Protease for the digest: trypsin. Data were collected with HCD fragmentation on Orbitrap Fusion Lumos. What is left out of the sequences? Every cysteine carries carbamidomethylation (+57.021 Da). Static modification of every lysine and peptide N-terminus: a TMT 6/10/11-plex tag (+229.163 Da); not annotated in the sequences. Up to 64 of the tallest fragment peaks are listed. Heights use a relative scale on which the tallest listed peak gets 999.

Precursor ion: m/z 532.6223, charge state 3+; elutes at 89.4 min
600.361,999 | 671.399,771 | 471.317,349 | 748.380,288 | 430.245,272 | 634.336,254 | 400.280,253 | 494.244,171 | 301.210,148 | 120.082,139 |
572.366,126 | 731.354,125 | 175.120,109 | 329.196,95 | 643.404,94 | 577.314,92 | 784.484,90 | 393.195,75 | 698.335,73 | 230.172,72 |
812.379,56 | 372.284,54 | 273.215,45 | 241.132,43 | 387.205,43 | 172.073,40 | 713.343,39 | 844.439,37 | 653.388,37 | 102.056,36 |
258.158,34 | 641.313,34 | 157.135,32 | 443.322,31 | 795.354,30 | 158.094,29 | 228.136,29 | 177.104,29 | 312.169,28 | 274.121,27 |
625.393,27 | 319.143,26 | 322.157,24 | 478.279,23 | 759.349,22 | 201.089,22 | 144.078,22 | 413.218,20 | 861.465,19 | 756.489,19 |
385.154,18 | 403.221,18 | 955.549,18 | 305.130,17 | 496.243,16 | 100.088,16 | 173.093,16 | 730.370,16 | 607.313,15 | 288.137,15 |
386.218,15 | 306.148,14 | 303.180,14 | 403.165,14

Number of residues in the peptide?
The peptide is 13 residues long.

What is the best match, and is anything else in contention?
AVAEALNGFTAM(ox)R (99%)

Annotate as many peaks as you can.
  102.056 imm(E)
  120.082 imm(F)
  144.078 internal-NG-CO
  158.094 y1-NH3
  172.073 internal-NG
  173.093 internal-TA
  175.120 y1
  201.089 internal-AE
  228.136 internal-LN
  230.172 whole tag
  258.158 y2-CH4SO
  273.215 a1
  288.137 internal-GFT-H2O
  301.210 b1
  305.130 y2-NH3
  306.148 internal-GFT
  319.143 internal-NGF
  322.157 y2
  329.196 y3-CH4SO
  372.284 a2
  393.195 y3
  400.280 b2
  430.245 y4-CH4SO
  443.322 a3
  471.317 b3
  494.244 y4
  572.366 a4
  577.314 y5-CH4SO
  600.361 b4
  634.336 y6-CH4SO
  641.313 y5
  643.404 a5
  653.388 b5-H2O
  671.399 b5
  698.335 y6
  748.380 y7-CH4SO
  756.489 a6
  784.484 b6
  795.354 y7-NH3
  812.379 y7
  861.465 y8-CH4SO
  955.549 b8

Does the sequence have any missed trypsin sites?
None.

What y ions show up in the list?
y1, y2, y3, y4, y5, y6 and y7.